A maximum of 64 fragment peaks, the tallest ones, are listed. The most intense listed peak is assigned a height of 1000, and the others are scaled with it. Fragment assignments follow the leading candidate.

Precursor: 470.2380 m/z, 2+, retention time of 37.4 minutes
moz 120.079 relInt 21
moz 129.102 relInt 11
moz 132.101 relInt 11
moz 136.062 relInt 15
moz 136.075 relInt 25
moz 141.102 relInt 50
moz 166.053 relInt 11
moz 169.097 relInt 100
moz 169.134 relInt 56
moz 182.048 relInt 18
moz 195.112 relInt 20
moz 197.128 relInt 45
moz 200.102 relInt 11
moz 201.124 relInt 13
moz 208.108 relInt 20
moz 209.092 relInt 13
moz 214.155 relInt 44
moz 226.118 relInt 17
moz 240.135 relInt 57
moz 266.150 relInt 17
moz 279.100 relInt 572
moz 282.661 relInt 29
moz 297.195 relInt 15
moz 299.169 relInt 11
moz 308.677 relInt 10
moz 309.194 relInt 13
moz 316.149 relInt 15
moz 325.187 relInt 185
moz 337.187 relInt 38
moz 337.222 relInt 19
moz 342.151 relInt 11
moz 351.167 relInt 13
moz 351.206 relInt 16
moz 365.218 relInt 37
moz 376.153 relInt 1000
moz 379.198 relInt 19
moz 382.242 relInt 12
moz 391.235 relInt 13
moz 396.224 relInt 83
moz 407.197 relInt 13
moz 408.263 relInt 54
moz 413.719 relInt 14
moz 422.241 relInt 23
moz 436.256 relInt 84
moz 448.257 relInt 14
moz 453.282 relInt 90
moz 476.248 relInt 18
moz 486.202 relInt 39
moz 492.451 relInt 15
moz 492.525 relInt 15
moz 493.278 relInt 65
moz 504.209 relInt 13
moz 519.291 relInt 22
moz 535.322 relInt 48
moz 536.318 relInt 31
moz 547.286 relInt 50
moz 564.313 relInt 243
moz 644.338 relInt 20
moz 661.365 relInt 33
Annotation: 279.100 is y2+ +EM, 376.153 is y3+ +P, 504.209 is y4+ +Q, 226.118 is b2+ +QP, 436.256 is b4+ +PL, 564.313 is b5+ +Q, 661.365 is b6+ +P, 486.202 is y4-H2O+, 208.108 is b2-H2O+, 209.092 is b2-NH3+, 547.286 is b5-NH3+, 644.338 is b6-NH3+, 408.263 is a4+, 536.318 is a5+, 195.112 is internal PP
Assignment: QPPLQPEM (near certain)
PTMs: none
Theoretical neutral mass: 938.4532 Da
Mass error: +8.8 ppm
Bond coverage: 4 of 7
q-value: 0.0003
Order not fixed by the main ion series: Q1-P2, P3-L4, E7-M8

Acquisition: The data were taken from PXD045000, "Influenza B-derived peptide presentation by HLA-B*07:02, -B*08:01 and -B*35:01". Organism of origin: Homo sapiens. Recorded for this sample: strain: C1R.B*35:01; material: B-lymphoblastoid cells; genotype: transfected with HLA-B*35:01; treatment: uninfected; extract: HLA class I peptides immunopurified with W6/32 antibody; fraction: pool 1. The spectra come from peptides that were not subjected to protease digestion. The experiment used Q Exactive as its mass spectrometer.